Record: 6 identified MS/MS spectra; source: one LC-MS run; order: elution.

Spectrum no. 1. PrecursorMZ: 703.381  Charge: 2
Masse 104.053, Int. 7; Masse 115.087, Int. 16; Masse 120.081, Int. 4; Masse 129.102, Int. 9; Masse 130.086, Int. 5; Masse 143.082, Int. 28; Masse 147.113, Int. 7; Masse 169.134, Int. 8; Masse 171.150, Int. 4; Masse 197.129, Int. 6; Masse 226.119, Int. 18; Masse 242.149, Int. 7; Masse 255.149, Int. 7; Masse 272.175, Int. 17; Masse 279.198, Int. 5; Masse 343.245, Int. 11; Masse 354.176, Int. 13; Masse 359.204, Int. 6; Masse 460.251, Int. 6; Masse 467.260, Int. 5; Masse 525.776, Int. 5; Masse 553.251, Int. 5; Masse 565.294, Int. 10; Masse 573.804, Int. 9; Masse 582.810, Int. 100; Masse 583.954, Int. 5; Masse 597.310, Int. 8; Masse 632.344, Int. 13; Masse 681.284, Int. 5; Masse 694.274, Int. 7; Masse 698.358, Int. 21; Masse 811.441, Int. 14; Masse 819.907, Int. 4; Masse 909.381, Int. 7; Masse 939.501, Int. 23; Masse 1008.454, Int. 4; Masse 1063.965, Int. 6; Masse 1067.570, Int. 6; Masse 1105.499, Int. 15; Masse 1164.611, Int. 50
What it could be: {"(+43.01)-VVPQQITHTSPR": "firm, 99%"}
Formula: C60H100N20O19
Protein: Histone deacetylase complex subunit SAP130 (SAP130, Q9H0E3)
Annotation:
Masse 104.053, Int. 7 (?); Masse 115.087, Int. 16 (a1); Masse 120.081, Int. 4 (?); Masse 129.102, Int. 9 (?); Masse 130.086, Int. 5 (?); Masse 143.082, Int. 28 (b1); Masse 147.113, Int. 7 (?); Masse 169.134, Int. 8 (int. VP-28); Masse 171.150, Int. 4 (?); Masse 197.129, Int. 6 (int. VP); Masse 226.119, Int. 18 (int. PQ); Masse 242.149, Int. 7 (b2); Masse 255.149, Int. 7 (?); Masse 272.175, Int. 17 (y2); Masse 279.198, Int. 5 (?); Masse 343.245, Int. 11 (?); Masse 354.176, Int. 13 (int. PQQ); Masse 359.204, Int. 6 (y3); Masse 460.251, Int. 6 (y4); Masse 467.260, Int. 5 (b4); Masse 525.776, Int. 5 (?); Masse 553.251, Int. 5 (?); Masse 565.294, Int. 10 (?); Masse 573.804, Int. 9 (y10-18^2); Masse 582.810, Int. 100 (y10^2); Masse 583.954, Int. 5 (?); Masse 597.310, Int. 8 (y5); Masse 632.344, Int. 13 (y11^2); Masse 681.284, Int. 5 (?); Masse 694.274, Int. 7 (?); Masse 698.358, Int. 21 (y6); Masse 811.441, Int. 14 (y7); Masse 819.907, Int. 4 (?); Masse 909.381, Int. 7 (?); Masse 939.501, Int. 23 (y8); Masse 1008.454, Int. 4 (?); Masse 1063.965, Int. 6 (?); Masse 1067.570, Int. 6 (?); Masse 1105.499, Int. 15 (?); Masse 1164.611, Int. 50 (y10)

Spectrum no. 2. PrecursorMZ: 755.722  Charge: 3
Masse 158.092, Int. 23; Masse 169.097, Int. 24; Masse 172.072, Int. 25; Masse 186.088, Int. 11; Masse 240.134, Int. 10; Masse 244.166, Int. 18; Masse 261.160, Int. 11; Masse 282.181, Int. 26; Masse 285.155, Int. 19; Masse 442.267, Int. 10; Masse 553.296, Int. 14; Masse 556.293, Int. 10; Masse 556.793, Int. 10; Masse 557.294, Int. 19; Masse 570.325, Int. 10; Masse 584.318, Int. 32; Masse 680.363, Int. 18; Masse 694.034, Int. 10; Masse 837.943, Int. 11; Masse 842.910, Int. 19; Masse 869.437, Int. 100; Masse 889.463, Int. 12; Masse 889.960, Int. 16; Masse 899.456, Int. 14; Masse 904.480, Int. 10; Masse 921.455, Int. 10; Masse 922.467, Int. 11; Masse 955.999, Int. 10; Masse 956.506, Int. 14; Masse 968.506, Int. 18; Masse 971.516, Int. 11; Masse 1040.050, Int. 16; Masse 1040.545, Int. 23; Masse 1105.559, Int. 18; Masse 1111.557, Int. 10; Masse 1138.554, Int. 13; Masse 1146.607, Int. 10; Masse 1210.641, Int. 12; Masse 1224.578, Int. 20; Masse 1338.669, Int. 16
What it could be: {"NAPALISEYSLHVPSDQPTPK isolated at M+1": "good, 85%", "anything else": "speculative, 15%"}
Formula: C101H158N26O33
Protein: Inositol 1,4,5-trisphosphate receptor-interacting protein (ITPRIP, Q8IWB1)
Annotation:
Masse 158.092, Int. 23 (a2); Masse 169.097, Int. 24 (int. AP); Masse 172.072, Int. 25 (?); Masse 186.088, Int. 11 (b2); Masse 240.134, Int. 10 (int. APA); Masse 244.166, Int. 18 (y2); Masse 261.160, Int. 11 (?); Masse 282.181, Int. 26 (int. PAL); Masse 285.155, Int. 19 (?); Masse 442.267, Int. 10 (y4); Masse 553.296, Int. 14 (?); Masse 556.293, Int. 10 (?); Masse 556.793, Int. 10 (?); Masse 557.294, Int. 19 (?); Masse 570.325, Int. 10 (y5); Masse 584.318, Int. 32 (?); Masse 680.363, Int. 18 (?); Masse 694.034, Int. 10 (?); Masse 837.943, Int. 11 (?); Masse 842.910, Int. 19 (y15^2); Masse 869.437, Int. 100 (y8); Masse 889.463, Int. 12 (?); Masse 889.960, Int. 16 (?); Masse 899.456, Int. 14 (y16^2); Masse 904.480, Int. 10 (?); Masse 921.455, Int. 10 (?); Masse 922.467, Int. 11 (?); Masse 955.999, Int. 10 (y17^2); Masse 956.506, Int. 14 (y17^2 M+1); Masse 968.506, Int. 18 (y9); Masse 971.516, Int. 11 (?); Masse 1040.050, Int. 16 (y19^2); Masse 1040.545, Int. 23 (y19^2 M+1); Masse 1105.559, Int. 18 (y10); Masse 1111.557, Int. 10 (?); Masse 1138.554, Int. 13 (?); Masse 1146.607, Int. 10 (?); Masse 1210.641, Int. 12 (?); Masse 1224.578, Int. 20 (?); Masse 1338.669, Int. 16 (?)

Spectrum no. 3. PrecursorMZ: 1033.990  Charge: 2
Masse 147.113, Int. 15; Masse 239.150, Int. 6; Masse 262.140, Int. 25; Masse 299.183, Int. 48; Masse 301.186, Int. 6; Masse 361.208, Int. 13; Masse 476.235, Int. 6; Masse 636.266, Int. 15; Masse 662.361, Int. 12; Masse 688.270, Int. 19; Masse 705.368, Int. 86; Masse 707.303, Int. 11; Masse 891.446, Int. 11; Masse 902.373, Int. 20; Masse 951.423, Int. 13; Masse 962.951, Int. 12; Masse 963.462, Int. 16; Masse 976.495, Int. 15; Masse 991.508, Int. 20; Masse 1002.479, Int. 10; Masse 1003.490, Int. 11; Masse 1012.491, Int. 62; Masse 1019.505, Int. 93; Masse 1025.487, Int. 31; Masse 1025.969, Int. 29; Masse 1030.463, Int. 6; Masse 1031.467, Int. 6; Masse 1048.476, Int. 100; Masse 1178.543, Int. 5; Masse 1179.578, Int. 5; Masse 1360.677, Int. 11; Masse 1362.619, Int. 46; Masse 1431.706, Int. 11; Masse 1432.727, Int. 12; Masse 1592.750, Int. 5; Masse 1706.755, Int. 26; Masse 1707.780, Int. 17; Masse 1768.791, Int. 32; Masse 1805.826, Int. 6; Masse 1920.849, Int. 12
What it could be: {"(+43.01)-VRPPPDWQPPFAC(+57.02)DVDK": "firm, 99%"}
Formula: C93H135N25O27S
Protein: Lysine-specific demethylase 5B (KDM5B, Q9UGL1)
Annotation:
Masse 147.113, Int. 15 (y1); Masse 239.150, Int. 6 (?); Masse 262.140, Int. 25 (y2); Masse 299.183, Int. 48 (b2); Masse 301.186, Int. 6 (?); Masse 361.208, Int. 13 (y3); Masse 476.235, Int. 6 (y4); Masse 636.266, Int. 15 (y5); Masse 662.361, Int. 12 (?); Masse 688.270, Int. 19 (?); Masse 705.368, Int. 86 (b6); Masse 707.303, Int. 11 (y6); Masse 891.446, Int. 11 (b7); Masse 902.373, Int. 20 (?); Masse 951.423, Int. 13 (y8); Masse 962.951, Int. 12 (y16^2); Masse 963.462, Int. 16 (?); Masse 976.495, Int. 15 (?); Masse 991.508, Int. 20 (a8); Masse 1002.479, Int. 10 (b8-17); Masse 1003.490, Int. 11 (b8-17 M+1); Masse 1012.491, Int. 62 (?); Masse 1019.505, Int. 93 (b8); Masse 1025.487, Int. 31 (p-17^2); Masse 1025.969, Int. 29 (?); Masse 1030.463, Int. 6 (y9-18); Masse 1031.467, Int. 6 (y9-18 M+1); Masse 1048.476, Int. 100 (y9); Masse 1178.543, Int. 5 (?); Masse 1179.578, Int. 5 (?); Masse 1360.677, Int. 11 (b11); Masse 1362.619, Int. 46 (y11); Masse 1431.706, Int. 11 (b12); Masse 1432.727, Int. 12 (?); Masse 1592.750, Int. 5 (?); Masse 1706.755, Int. 26 (?); Masse 1707.780, Int. 17 (?); Masse 1768.791, Int. 32 (y15); Masse 1805.826, Int. 6 (b15); Masse 1920.849, Int. 12 (?)

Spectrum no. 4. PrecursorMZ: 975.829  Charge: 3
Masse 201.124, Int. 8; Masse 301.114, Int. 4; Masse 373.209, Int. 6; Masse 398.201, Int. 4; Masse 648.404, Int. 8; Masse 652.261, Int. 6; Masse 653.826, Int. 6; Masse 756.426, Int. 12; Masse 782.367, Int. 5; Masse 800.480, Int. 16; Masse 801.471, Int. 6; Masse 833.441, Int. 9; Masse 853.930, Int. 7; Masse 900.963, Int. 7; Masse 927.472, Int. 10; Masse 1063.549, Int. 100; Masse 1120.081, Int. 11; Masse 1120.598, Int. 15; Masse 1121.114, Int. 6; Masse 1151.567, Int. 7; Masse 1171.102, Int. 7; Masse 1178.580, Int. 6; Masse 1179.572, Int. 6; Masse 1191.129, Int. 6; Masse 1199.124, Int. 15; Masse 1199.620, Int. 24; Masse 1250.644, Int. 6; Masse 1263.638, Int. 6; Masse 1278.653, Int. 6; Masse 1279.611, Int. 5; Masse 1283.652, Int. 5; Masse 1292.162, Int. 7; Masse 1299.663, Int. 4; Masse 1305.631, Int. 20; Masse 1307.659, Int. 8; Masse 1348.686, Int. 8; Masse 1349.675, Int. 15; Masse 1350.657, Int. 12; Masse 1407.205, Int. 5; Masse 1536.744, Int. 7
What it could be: {"VENGEGTIPVESSDIVPTWDGIRLGER": "good, 90%"}
Formula: C126H201N35O45
Protein: Double-stranded RNA-specific adenosine deaminase (ADAR, P55265)
Annotation:
Masse 201.124, Int. 8 (a2); Masse 301.114, Int. 4 (int. ENG); Masse 373.209, Int. 6 (?); Masse 398.201, Int. 4 (?); Masse 648.404, Int. 8 (?); Masse 652.261, Int. 6 (?); Masse 653.826, Int. 6 (?); Masse 756.426, Int. 12 (y13^2); Masse 782.367, Int. 5 (b8-18); Masse 800.480, Int. 16 (y7); Masse 801.471, Int. 6 (?); Masse 833.441, Int. 9 (?); Masse 853.930, Int. 7 (?); Masse 900.963, Int. 7 (y16^2); Masse 927.472, Int. 10 (?); Masse 1063.549, Int. 100 (y19^2); Masse 1120.081, Int. 11 (y20^2); Masse 1120.598, Int. 15 (?); Masse 1121.114, Int. 6 (?); Masse 1151.567, Int. 7 (?); Masse 1171.102, Int. 7 (?); Masse 1178.580, Int. 6 (?); Masse 1179.572, Int. 6 (?); Masse 1191.129, Int. 6 (?); Masse 1199.124, Int. 15 (y22^2); Masse 1199.620, Int. 24 (y22^2 M+1); Masse 1250.644, Int. 6 (?); Masse 1263.638, Int. 6 (y23^2); Masse 1278.653, Int. 6 (?); Masse 1279.611, Int. 5 (?); Masse 1283.652, Int. 5 (y24-17^2); Masse 1292.162, Int. 7 (y24^2); Masse 1299.663, Int. 4 (y11); Masse 1305.631, Int. 20 (?); Masse 1307.659, Int. 8 (?); Masse 1348.686, Int. 8 (?); Masse 1349.675, Int. 15 (?); Masse 1350.657, Int. 12 (?); Masse 1407.205, Int. 5 (?); Masse 1536.744, Int. 7 (?)

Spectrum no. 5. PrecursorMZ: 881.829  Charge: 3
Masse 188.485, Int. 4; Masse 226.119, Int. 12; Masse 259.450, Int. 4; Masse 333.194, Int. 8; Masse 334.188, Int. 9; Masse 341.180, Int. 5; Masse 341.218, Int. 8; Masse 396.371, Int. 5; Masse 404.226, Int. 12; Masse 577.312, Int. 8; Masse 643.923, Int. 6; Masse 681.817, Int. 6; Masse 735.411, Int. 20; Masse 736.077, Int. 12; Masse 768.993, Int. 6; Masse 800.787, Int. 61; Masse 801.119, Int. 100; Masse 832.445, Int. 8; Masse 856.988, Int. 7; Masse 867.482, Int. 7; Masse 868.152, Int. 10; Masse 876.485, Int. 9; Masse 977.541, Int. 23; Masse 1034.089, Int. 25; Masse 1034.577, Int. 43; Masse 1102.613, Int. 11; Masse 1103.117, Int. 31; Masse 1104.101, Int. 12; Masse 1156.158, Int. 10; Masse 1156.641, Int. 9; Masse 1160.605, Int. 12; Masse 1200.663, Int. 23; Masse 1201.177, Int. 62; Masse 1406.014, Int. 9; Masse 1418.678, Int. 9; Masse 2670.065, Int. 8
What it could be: {"(+43.01)-SIPVHLNSLPRLETLVAEVQAWK": "good, 90%"}
Formula: C120H195N33O34
Protein: Lysine-specific demethylase 5B (KDM5B, Q9UGL1)
Annotation:
Masse 188.485, Int. 4 (?); Masse 226.119, Int. 12 (b2-18); Masse 259.450, Int. 4 (?); Masse 333.194, Int. 8 (y2); Masse 334.188, Int. 9 (int. PVH); Masse 341.180, Int. 5 (b3); Masse 341.218, Int. 8 (?); Masse 396.371, Int. 5 (?); Masse 404.226, Int. 12 (y3); Masse 577.312, Int. 8 (b5); Masse 643.923, Int. 6 (?); Masse 681.817, Int. 6 (?); Masse 735.411, Int. 20 (?); Masse 736.077, Int. 12 (?); Masse 768.993, Int. 6 (?); Masse 800.787, Int. 61 (y21^3); Masse 801.119, Int. 100 (y21^3 M+1); Masse 832.445, Int. 8 (?); Masse 856.988, Int. 7 (?); Masse 867.482, Int. 7 (?); Masse 868.152, Int. 10 (?); Masse 876.485, Int. 9 (?); Masse 977.541, Int. 23 (y17^2); Masse 1034.089, Int. 25 (y18^2); Masse 1034.577, Int. 43 (?); Masse 1102.613, Int. 11 (y19^2); Masse 1103.117, Int. 31 (?); Masse 1104.101, Int. 12 (?); Masse 1156.158, Int. 10 (b21^2); Masse 1156.641, Int. 9 (?); Masse 1160.605, Int. 12 (?); Masse 1200.663, Int. 23 (y21^2); Masse 1201.177, Int. 62 (?); Masse 1406.014, Int. 9 (?); Masse 1418.678, Int. 9 (?); Masse 2670.065, Int. 8 (?)

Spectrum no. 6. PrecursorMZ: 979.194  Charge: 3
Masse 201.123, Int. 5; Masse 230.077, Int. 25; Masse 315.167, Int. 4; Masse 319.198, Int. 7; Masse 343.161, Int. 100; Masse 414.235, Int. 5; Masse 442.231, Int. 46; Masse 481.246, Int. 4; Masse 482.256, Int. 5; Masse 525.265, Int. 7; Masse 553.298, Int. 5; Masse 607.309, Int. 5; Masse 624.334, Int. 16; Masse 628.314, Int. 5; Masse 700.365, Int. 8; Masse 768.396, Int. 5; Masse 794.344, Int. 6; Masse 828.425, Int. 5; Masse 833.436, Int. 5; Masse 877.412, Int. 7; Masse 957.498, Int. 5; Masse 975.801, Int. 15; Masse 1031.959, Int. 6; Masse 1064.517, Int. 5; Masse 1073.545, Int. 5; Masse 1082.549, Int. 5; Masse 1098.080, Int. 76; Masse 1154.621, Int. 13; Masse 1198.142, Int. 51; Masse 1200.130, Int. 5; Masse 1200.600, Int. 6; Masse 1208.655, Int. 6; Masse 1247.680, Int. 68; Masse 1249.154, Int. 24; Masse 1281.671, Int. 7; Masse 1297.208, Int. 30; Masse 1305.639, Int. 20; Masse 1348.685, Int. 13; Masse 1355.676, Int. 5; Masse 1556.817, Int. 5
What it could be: {"NDLVVSLPEEVTARGFGPLLQFAYTAK": "good, 90%"}
Formula: C135H211N33O40
Protein: Transcription regulator protein BACH2 (BACH2, Q9BYV9)
Annotation:
Masse 201.123, Int. 5 (y2-17); Masse 230.077, Int. 25 (b2); Masse 315.167, Int. 4 (a3); Masse 319.198, Int. 7 (y3); Masse 343.161, Int. 100 (b3); Masse 414.235, Int. 5 (a4); Masse 442.231, Int. 46 (b4); Masse 481.246, Int. 4 (?); Masse 482.256, Int. 5 (y4); Masse 525.265, Int. 7 (?); Masse 553.298, Int. 5 (y5); Masse 607.309, Int. 5 (?); Masse 624.334, Int. 16 (?); Masse 628.314, Int. 5 (?); Masse 700.365, Int. 8 (y6); Masse 768.396, Int. 5 (?); Masse 794.344, Int. 6 (?); Masse 828.425, Int. 5 (y7); Masse 833.436, Int. 5 (?); Masse 877.412, Int. 7 (?); Masse 957.498, Int. 5 (?); Masse 975.801, Int. 15 (?); Masse 1031.959, Int. 6 (?); Masse 1064.517, Int. 5 (?); Masse 1073.545, Int. 5 (?); Masse 1082.549, Int. 5 (?); Masse 1098.080, Int. 76 (y20^2); Masse 1154.621, Int. 13 (y21^2); Masse 1198.142, Int. 51 (y22^2); Masse 1200.130, Int. 5 (?); Masse 1200.600, Int. 6 (?); Masse 1208.655, Int. 6 (y11); Masse 1247.680, Int. 68 (y23^2); Masse 1249.154, Int. 24 (?); Masse 1281.671, Int. 7 (?); Masse 1297.208, Int. 30 (y24^2); Masse 1305.639, Int. 20 (?); Masse 1348.685, Int. 13 (?); Masse 1355.676, Int. 5 (?); Masse 1556.817, Int. 5 (?)

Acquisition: Sample organism: Homo sapiens. Experimental condition: strain: U2OS; treatment: hydroxyurea; time: 24 h; extract: His10-SUMO-2 conjugate purification (denaturing). Cleaved with trypsin. The spectra were recorded with HCD fragmentation.